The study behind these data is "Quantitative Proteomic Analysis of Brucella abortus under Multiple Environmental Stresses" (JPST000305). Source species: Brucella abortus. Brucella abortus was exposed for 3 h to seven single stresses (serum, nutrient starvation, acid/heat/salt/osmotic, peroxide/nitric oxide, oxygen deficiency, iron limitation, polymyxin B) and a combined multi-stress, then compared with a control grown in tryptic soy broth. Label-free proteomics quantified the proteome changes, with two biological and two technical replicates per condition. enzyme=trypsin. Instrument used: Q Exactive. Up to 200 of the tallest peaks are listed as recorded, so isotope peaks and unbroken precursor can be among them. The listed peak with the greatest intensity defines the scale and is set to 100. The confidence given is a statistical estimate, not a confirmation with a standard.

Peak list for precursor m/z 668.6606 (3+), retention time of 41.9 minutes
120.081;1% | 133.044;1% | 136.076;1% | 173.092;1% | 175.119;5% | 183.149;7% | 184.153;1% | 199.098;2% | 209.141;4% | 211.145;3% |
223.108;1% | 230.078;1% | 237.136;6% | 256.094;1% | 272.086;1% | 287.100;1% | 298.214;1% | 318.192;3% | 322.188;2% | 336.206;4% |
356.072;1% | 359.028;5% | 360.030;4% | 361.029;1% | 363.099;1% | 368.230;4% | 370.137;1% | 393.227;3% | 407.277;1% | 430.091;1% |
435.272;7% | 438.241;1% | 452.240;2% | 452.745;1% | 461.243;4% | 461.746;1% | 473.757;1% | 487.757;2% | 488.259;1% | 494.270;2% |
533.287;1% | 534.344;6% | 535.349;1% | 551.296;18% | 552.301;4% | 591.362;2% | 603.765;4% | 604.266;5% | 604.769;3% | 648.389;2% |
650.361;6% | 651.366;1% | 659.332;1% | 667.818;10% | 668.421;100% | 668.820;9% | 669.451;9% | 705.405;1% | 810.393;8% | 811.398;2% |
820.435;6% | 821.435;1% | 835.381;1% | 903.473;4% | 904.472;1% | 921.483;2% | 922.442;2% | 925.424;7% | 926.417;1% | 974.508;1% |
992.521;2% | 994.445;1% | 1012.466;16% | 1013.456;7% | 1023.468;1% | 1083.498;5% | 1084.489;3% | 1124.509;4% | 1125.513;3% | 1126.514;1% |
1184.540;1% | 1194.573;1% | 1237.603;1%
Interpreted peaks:
y5: 551.296
y9: 1012.466
y7: 810.393
b4: 435.272
y8: 925.424
b5: 534.344
y6: 650.361
b2: 237.136
b9: 820.435
y10: 1083.498
y1: 175.119
y5 iso1: 552.301
b10²⁺: 461.243
b3: 336.206
a2: 209.141
b10-H2O: 903.473
y3: 393.227
b3-H2O: 318.192
y7 iso1: 811.398
b11: 992.521
b10-H2O²⁺: 452.240
b6: 591.362
y2: 322.188
b10: 921.483
b7: 648.389
b11-H2O²⁺: 487.757
y4: 494.270
b8: 705.405
y11: 1184.540
Imm-C(cam): 133.044
int. GGGD: 287.100
b10-H2O iso1: 904.472
y9-H2O: 994.445
b13: 1194.573
b10-H2O²⁺ iso1: 452.745
b11-H2O: 974.508
int. SDC[Carbamidomethyl]: 363.099
b10²⁺ iso1: 461.746
b5 iso1: 535.349
b9 iso1: 821.435
int. VVV: 298.214
int. GGD: 230.078
y6 iso1: 651.366
y5-H2O: 533.287
Imm-F: 120.081
int. TA: 173.092
b11-H2O²⁺ iso1: 488.259
a4: 407.277
Possible peptides: {"HVVVVGGGDTASDC[Carbamidomethyl]VGTAFR": "confident, 99%"}
Molecular formula: C84H134N26O29S | Calculated monoisotopic mass: 2002.9531 Da | Matched intensity: 44% | Bonds covered: 18 of 19 | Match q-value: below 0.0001